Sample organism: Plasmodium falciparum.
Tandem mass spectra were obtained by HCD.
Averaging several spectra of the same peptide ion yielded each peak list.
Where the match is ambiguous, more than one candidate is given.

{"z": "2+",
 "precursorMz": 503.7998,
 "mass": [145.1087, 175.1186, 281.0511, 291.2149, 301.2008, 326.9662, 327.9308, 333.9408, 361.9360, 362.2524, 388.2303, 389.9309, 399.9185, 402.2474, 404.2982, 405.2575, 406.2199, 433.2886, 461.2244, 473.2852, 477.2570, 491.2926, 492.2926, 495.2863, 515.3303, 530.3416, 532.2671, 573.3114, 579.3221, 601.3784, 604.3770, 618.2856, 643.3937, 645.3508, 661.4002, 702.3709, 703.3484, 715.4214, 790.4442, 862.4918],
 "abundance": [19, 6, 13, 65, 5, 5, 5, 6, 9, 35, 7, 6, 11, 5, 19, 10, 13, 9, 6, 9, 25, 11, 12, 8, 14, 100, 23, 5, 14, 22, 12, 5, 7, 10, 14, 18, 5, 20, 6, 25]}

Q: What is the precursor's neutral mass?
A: 1005.585 Da, where the mass equals 2 times (m/z − 1.00728).

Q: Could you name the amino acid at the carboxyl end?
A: Lysine [K].

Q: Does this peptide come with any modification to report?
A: The answer is yes: an iTRAQ 4-plex tag on the N-terminus and an iTRAQ 4-plex tag on K7.

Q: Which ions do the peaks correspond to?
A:
mz,ion
145.1087,tag ion
291.2149,y1
362.2524,y2
406.2199,b2
433.2886,y3
477.2570,b3
495.2863,precursor-NH3++
530.3416,y4
601.3784,y5
645.3508,b5
715.4214,y6

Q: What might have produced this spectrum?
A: (+144.10)-FNAPAAK(+144.10) - almost certain

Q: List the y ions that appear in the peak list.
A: y1, y2, y3, y4, y5 and y6.

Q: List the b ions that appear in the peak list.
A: b2, b3 and b5.